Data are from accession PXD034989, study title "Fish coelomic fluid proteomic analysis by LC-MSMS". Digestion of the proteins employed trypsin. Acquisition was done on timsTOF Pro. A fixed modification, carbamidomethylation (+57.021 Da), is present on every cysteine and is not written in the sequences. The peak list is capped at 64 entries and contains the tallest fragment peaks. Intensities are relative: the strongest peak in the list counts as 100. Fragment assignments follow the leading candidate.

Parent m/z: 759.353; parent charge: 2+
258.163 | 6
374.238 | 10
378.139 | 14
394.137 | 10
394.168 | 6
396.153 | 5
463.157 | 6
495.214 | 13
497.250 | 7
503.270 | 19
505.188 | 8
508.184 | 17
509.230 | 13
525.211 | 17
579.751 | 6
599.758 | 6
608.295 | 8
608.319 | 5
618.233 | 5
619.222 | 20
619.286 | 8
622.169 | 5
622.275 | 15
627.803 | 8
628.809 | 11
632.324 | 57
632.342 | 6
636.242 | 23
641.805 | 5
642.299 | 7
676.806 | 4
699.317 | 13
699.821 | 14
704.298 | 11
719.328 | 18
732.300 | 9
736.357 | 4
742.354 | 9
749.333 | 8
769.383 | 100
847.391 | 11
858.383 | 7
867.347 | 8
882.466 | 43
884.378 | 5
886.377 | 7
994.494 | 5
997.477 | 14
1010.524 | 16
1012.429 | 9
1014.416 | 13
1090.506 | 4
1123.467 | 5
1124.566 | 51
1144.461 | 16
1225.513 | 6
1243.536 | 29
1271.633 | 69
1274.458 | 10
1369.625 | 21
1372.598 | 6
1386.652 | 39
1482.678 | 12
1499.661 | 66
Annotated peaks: y3 = 374.24, internal HEE-H2O = 378.14, b3 = 394.14, internal HEE = 396.15, y8-NH3(2+) = 497.25, b4 = 508.18, internal IHEE = 509.23, b5-H2O = 618.23, b5-NH3 = 619.22, b10(2+) = 622.28, y10-NH3(2+) = 627.80, y5 = 632.32, b5 = 636.24, b6-NH3 = 732.30, b6 = 749.33, y6 = 769.38, y7 = 882.47, b7 = 886.38, y8 = 1010.52, y9 = 1124.57, b9 = 1144.46, b10-H2O = 1225.51, b10 = 1243.54, y10 = 1271.63, y11-NH3 = 1369.63, y11 = 1386.65
First choice: MDFNQIHEEVQK
Reliability: very strong, 99%
Other candidates: none
Modified residues: none; Formula: C65H100N18O22S; Share of listed intensity explained: 61%; Bonds covered: 9 of 11; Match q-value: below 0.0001; Precursor neutral mass: 1516.691 Da; Order not fixed by the main ion series: Q11-K12